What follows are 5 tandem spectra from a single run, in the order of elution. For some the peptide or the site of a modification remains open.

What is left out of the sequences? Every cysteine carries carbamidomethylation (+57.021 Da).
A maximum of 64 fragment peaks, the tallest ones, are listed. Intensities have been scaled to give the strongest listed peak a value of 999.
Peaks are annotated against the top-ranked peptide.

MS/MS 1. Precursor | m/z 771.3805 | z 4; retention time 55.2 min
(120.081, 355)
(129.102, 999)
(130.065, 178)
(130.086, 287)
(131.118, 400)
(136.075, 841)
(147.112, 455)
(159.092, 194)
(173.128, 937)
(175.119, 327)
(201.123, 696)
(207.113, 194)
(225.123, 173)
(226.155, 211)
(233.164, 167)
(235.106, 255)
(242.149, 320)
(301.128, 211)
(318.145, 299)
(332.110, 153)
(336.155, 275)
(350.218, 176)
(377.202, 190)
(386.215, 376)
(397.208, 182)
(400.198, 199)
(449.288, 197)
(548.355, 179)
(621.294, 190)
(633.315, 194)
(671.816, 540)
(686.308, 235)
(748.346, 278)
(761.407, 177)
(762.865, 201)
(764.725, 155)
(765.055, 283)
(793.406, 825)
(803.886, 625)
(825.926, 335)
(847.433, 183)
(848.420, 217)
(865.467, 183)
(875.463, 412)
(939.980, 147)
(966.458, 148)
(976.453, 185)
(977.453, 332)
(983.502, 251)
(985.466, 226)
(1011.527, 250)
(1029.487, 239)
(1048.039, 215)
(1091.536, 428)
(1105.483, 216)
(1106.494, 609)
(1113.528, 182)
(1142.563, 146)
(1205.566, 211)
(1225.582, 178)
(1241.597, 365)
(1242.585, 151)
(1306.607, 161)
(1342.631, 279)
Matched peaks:
y1 147.112
y3 377.202
y6 686.308
y15^2+ 803.886
b2 242.149
y1-H2O 129.102
y1-NH3 130.086
y20-H2O^2+ 1048.039
b2-NH3 225.123
Plausible peptides:
1) LQN(+0.98)GPMNVDAPKPLPPGELQAEVHGDTEK (0.75)
2) LQNGPMN(+0.98)VDAPKPLPPGELQAEVHGDTEK (0.15)

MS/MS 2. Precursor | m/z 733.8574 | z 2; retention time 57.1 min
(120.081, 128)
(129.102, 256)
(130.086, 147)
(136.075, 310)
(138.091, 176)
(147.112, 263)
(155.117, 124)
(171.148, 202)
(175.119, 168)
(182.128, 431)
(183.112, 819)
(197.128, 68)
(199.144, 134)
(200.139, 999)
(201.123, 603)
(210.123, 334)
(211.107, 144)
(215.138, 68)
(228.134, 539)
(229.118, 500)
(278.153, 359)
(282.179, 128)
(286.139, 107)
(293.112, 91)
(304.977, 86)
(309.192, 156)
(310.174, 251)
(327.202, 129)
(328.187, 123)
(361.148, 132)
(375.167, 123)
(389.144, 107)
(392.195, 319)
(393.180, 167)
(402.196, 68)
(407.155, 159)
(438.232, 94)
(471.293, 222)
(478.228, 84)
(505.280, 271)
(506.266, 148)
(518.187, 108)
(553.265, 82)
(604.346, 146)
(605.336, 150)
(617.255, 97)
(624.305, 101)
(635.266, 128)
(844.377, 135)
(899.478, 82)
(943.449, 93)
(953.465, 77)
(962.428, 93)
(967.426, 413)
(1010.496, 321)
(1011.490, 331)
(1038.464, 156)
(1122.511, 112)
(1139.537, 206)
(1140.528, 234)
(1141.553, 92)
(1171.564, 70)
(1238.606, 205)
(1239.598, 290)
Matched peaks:
y1 147.112
y2 278.153
y3 393.180
y4 506.266
y5 605.336
y9 1011.490
y10 1140.528
y11 1239.598
b2 228.134
b3 327.202
y1-H2O 129.102
y1-NH3 130.086
y3-H2O 375.167
y10-H2O 1122.511
b2-H2O 210.123
b2-NH3 211.107
b3-H2O 309.192
b3-NH3 310.174
b4-H2O 438.232
b6-NH3 553.265
b8-H2O 844.377
b9-H2O 943.449
b11-H2O 1171.564
a2 200.139
int. VV-CO 171.148
int. VV 199.144
int. VE-CO 201.123
int. VE 229.118
int. VEG 286.139
int. YE 293.112
int. VVE 328.187
int. EGGY 407.155
imm. Y 136.075
Plausible peptides:
1) QVVEGGYEVLN(+0.98)MK (0.85)
2) QVVEGGYEVLNMK isolated at M+1 (0.15)
Bond coverage: 8 of 12

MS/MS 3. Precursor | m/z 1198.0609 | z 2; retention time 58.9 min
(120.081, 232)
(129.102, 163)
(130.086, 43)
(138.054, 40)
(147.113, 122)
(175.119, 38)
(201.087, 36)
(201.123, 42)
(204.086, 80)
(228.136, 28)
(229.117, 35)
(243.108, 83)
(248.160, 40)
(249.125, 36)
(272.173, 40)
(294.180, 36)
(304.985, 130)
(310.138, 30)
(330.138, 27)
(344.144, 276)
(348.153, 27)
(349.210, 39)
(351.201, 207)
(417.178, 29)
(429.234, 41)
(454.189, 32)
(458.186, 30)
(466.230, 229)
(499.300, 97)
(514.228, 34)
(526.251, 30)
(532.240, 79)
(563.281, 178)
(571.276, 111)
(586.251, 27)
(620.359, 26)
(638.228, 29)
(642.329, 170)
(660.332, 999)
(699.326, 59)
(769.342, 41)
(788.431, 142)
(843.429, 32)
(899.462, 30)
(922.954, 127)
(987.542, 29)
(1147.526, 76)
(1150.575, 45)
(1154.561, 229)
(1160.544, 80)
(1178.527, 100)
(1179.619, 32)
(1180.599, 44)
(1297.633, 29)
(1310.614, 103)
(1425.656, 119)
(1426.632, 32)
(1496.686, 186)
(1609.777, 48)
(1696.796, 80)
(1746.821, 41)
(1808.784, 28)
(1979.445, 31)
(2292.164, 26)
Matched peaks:
y1 147.113
y2 294.180
y3 351.201
y4 466.230
y5 563.281
y6 660.332
y7 788.431
y11 1310.614
y12 1425.656
y13 1496.686
y14 1609.777
y15 1696.796
b2 229.117
b3 344.144
b5 571.276
b6 699.326
y1-H2O 129.102
y1-NH3 130.086
b7-NH3 769.342
a2 201.123
int. LN 228.136
int. NQ 243.108
int. PPN(+0.98) 310.138
int. NQS 330.138
int. PN(+0.98)GF 417.178
int. DDLN 458.186
int. PPN(+0.98)GF 514.228
imm. F 120.081
Plausible peptides:
1) LDDLNQSLADYCAQKPPN(+0.98)GFK (0.98)
Bond coverage: 15 of 20

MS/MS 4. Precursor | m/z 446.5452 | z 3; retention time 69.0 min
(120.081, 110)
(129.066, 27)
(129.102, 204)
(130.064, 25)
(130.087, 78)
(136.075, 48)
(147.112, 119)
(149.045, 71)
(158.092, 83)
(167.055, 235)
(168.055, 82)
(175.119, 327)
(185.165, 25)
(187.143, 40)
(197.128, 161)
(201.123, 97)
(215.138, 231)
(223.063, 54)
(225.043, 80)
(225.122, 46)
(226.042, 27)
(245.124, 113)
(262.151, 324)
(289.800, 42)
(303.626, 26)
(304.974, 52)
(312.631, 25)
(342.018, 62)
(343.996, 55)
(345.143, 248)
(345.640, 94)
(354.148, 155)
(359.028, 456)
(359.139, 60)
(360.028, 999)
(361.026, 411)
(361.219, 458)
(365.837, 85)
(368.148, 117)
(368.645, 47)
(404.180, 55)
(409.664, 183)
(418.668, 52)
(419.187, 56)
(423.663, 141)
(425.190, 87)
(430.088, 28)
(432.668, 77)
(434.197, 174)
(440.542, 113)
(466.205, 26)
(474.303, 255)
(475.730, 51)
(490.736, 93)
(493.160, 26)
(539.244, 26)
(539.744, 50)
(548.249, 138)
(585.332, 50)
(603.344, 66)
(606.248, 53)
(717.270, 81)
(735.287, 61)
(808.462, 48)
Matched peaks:
y1 175.119
y2 262.151
y3 361.219
y4 474.303
y5 603.344
y7^2+ 434.197
y8^2+ 490.736
y9^2+ 548.249
y9^3+ 365.837
b6 735.287
y1-NH3 158.092
y2-NH3 245.124
y5-H2O 585.332
y7-H2O^2+ 425.190
y9-H2O^2+ 539.244
y9-NH3^2+ 539.744
b2-H2O 225.122
b6-H2O 717.270
a2 215.138
p-H2O^3+ 440.542
int. DLPE(+37.95) 493.160
int. PE(+37.95)ELV 606.248
Plausible peptides:
1) ELDLPEELVSR with a calcium ion in place of two protons (+37.947 Da); the site is not settled (0.90)

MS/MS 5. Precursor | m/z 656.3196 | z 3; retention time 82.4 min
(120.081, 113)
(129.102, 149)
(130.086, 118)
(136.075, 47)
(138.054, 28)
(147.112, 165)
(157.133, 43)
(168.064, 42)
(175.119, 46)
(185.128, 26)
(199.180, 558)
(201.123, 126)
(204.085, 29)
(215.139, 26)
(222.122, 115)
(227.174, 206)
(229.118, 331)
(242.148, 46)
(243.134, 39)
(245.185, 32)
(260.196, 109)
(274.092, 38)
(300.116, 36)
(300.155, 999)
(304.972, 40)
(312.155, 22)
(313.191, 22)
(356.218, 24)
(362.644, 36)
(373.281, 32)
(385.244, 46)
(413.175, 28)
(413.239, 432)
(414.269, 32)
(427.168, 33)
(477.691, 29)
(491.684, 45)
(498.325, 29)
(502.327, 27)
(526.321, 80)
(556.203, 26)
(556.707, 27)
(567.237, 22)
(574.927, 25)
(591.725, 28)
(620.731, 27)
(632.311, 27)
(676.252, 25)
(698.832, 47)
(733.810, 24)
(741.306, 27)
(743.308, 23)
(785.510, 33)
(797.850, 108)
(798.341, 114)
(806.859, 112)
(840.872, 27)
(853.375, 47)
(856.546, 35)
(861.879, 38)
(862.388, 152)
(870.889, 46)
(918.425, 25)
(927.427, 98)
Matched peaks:
y1 147.112
y2 260.196
y3 373.281
y4 502.327
y7 785.510
y8 856.546
y12^2+ 698.832
y14^2+ 806.859
y15^2+ 870.889
y16^2+ 927.427
b2 227.174
y1-H2O 129.102
y1-NH3 130.086
y14-H2O^2+ 797.850
y14-NH3^2+ 798.341
y15-H2O^2+ 861.879
y15-NH3^2+ 862.388
y16-H2O^2+ 918.425
a2 199.180
int. AGL 242.148
int. LLE 356.218
int. GLLE 413.239
Plausible peptides:
1) LLQTDDEEEAGLLELLK plus a calcium ion in place of two protons (+37.947 Da), site not determined (0.90)

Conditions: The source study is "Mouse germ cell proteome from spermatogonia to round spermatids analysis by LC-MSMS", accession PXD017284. Sample: Mus musculus. The sample: material: male germ cells; time: round spermatids; fraction: fraction 1. The digest was prepared with trypsin. These are HCD spectra acquired on Q Exactive HF.